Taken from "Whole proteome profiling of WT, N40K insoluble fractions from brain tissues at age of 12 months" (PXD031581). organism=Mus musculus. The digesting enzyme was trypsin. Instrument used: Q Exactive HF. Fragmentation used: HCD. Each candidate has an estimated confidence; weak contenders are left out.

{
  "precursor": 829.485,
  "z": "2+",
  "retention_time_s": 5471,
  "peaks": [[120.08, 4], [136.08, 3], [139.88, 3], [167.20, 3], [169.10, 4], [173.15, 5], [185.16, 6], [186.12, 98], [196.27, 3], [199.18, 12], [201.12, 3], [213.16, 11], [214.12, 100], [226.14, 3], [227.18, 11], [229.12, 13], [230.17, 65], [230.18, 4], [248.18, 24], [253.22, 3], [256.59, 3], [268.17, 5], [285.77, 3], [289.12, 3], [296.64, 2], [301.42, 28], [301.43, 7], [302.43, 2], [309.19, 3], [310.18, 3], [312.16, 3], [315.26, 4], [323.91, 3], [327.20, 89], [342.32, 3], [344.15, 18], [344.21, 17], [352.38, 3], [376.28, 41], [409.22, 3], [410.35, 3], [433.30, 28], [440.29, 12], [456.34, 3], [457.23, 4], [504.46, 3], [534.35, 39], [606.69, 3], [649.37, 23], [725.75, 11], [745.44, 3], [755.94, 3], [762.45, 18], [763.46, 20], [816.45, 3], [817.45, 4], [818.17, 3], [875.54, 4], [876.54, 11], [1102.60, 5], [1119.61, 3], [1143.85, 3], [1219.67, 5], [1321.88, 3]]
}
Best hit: NVLIVEDIIDTGK[TMT6plex]
Confidence: 0.99
Not ruled out: nothing close
PTMs: a TMT 6/10/11-plex tag on K13
Calculated monoisotopic mass: 1656.9501 Da
Share of listed intensity explained: 75%
Bonds covered: 10 of 12
Source protein: Hypoxanthine-guanine phosphoribosyltransferase (Hprt1, P00493)
Protein's organism: Mus musculus
Residues whose order the peaks leave open: N1-V2, E6-D7
Explained peaks: 376.28 (y1), 433.30 (y2), 534.35 (y3), 649.37 (y4), 762.45 (y5), 875.54 (y6), 1119.61 (y8), 214.12 (b2), 327.20 (b3), 440.29 (b4), 763.46 (y12-H2O++), 309.19 (b3-H2O), 310.18 (b3-NH3), 186.12 (a2), 185.16 (internal-VL-CO), 199.18 (internal-LI-CO), 201.12 (internal-VE-CO), 213.16 (internal-VL), 227.18 (internal-LI), 229.12 (internal-VE), 344.15 (internal-VED), 457.23 (internal-IVED), 230.17 (cleaved tag)